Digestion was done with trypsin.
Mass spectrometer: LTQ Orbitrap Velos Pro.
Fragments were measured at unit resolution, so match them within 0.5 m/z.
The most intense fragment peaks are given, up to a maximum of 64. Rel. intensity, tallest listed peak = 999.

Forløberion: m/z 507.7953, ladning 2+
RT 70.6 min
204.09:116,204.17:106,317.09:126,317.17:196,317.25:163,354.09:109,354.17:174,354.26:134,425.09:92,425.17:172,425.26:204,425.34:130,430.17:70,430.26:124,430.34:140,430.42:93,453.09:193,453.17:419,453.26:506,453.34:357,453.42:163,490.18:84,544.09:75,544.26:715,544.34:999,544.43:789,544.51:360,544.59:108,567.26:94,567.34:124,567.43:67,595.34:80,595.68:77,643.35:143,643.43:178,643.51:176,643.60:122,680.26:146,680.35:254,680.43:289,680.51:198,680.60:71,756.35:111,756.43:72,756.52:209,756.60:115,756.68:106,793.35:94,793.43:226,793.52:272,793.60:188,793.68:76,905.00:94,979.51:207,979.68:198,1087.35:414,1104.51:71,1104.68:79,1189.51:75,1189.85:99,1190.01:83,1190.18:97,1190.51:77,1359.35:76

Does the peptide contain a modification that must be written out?
Nope.

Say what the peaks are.
y5 at 544.34; b4-18 at 453.26; b6-18 at 680.43; b7-18 at 793.52; y7 at 756.52; y3 at 317.17; y6 at 643.43; b3-18 at 354.17; y4 at 430.34; b5-18 at 567.34; y2 at 204.09

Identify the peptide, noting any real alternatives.
EELVNILGK
Probability: 99%